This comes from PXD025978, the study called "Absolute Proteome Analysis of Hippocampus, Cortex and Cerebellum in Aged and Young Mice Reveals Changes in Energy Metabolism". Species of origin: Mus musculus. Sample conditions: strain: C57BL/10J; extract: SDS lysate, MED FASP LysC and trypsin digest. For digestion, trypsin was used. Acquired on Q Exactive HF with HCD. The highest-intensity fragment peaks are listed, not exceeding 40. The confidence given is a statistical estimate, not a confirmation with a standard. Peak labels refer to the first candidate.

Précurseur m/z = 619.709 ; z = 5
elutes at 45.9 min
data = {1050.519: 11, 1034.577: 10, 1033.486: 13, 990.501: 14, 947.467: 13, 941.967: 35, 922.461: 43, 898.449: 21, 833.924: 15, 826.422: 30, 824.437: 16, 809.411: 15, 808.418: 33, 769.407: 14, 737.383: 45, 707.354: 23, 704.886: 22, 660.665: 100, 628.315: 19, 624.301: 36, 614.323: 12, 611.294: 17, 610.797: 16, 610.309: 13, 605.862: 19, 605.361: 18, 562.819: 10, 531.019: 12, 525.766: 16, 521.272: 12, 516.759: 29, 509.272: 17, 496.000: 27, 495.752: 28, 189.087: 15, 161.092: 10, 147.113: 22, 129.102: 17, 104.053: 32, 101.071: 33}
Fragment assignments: {"a1": 101.071, "immonium M": 104.053, "y1-H2O": 129.102, "y1": 147.113, "y18³⁺": 628.315, "y19³⁺": 660.665, "y14²⁺": 704.886, "b7": 769.407, "b8-H2O": 808.418, "b8": 826.422, "y16²⁺": 833.924, "y17²⁺": 898.449, "y18²⁺": 941.967, "y19²⁺": 990.501}
Possible peptides: {"QHYVLAGGMGTPSEEEPSRPSPAPRSGATK": "probable, 90%"}
Mods: none; Formula: C131H208N40O45S; Matched intensity: 45%; Bond coverage: 8 of 29; Protein: Huntingtin-interacting protein 1-related protein (Hip1r, Q9JKY5); Residues: 1007-1036; Measured neutral mass: 3093.509 Da; Residues whose order the peaks leave open: Q1-G7, M9-T11, P17-T29